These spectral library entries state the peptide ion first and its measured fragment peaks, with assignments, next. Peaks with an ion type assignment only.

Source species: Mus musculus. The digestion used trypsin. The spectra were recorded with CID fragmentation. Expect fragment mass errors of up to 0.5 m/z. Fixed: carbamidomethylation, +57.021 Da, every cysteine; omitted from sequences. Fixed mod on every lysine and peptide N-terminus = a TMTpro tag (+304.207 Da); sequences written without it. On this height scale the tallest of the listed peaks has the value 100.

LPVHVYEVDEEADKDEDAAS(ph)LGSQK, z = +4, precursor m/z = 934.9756
1332.4 = 21.0 <b18^2>, 1296.9 = 18.1 <b17^2>, 1174.8 = 14.6 <b15^2>, 1117.2 = 23.9 <b14^2>, 1096.5 = 43.7 <b24^3>, 1048.4 = 14.9 <y8-H3PO4 M+1>
1047.6 = 28.9 <y8-H3PO4>, 1025.0 = 35.5 <b22^3>, 1013.6 = 11.2 <b6>, 1003.4 = 13.7 <y6>, 992.2 = 43.1 <b22-H3PO4^3>, 973.1 = 87.4 <b21-H3PO4^3>
920.1 = 46.8 <y12-H3PO4^2>, 888.7 = 64.1 <b18^3>, 864.8 = 100.0 <b17^3>, 843.6 = 44.5 <b12^2>, 783.7 = 42.3 <b15^3>, 745.2 = 48.3 <b14^3>
743.4 = 24.4 <b10^2>, 723.7 = 93.9 <y4>, 679.1 = 47.8 <b9^2>, 667.4 = 9.3 <y3 M+1>, 666.4 = 31.6 <y3>, 621.4 = 11.1 <b8^2>
614.5 = 15.4 <b3>, 579.3 = 16.5 <y2>, 572.2 = 39.4 <b7^2>, 507.5 = 10.1 <b6^2>, 451.4 = 43.0 <y1>, 376.4 = 28.5 <b4^2>
Reliability: secure, 98%

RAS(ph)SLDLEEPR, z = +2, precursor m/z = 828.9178
1385.8 = 28.6 <b9>, 1288.7 = 12.1 <b9-H3PO4 M+1>, 1287.8 = 65.1 <b9-H3PO4>, 1159.5 = 11.1 <b8-H3PO4 M+1>, 1158.5 = 17.9 <b8-H3PO4>, 1098.6 = 10.6 <y10-H3PO4>
1027.5 = 7.2 <y9-H3PO4>, 1014.4 = 25.6 <b6>, 917.5 = 14.3 <b6-H3PO4 M+1>, 916.4 = 59.4 <b6-H3PO4>, 899.4 = 8.0 <b5>, 819.9 = 42.8 <prec-H2O^2>
688.6 = 10.8 <b4-H3PO4>, 644.4 = 16.6 <y5 M+1>, 643.3 = 100.0 <y5>, 625.2 = 23.0 <y5-H2O>, 601.4 = 14.3 <b3-H3PO4>, 532.4 = 6.5 <b2>
461.4 = 7.3 <b1>, 401.3 = 18.2 <y3>, 383.2 = 8.8 <y3-H2O>, 272.2 = 49.2 <y2>
Reliability: probable, 90%
Not ruled out: RASS(ph)LDLEEPR (outside chance, 10%)

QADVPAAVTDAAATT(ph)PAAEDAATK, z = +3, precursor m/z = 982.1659
1587.9 = 12.6 <b14 M+1>, 1586.9 = 18.3 <b14>, 1485.9 = 21.5 <b13>, 1414.8 = 37.3 <b12>, 1359.6 = 15.2 <y10 M+1>, 1358.6 = 16.3 <y10>
1343.7 = 33.0 <b11>, 1255.6 = 12.4 <b10-NH3>, 1188.1 = 19.2 <b22-H2O^2>, 1178.6 = 42.3 <y9 M+1>, 1177.6 = 49.7 <y9>, 1068.5 = 13.3 <b19^2>
1056.7 = 23.6 <b8 or y19-H2O^2>, 957.5 = 15.6 <b7>, 938.5 = 47.3 <y6>, 919.7 = 18.0 <b17-H3PO4^2>, 886.4 = 22.2 <b6>, 884.4 = 33.2 <b15^2>
809.4 = 39.4 <y5>, 794.0 = 21.0 <b14^2>, 743.8 = 77.2 <b13^2>, 718.3 = 51.6 <b4>, 708.3 = 100.0 <b12^2>, 694.4 = 23.6 <y4>
624.2 = 12.4 <y3 M+1>, 623.3 = 31.1 <y3>, 619.4 = 12.9 <b3>, 553.4 = 16.5 <y2 M+1>, 552.3 = 48.7 <y2>, 452.3 = 14.4 <y1 M+1>
451.3 = 47.6 <y1>
Reliability: probable, 95%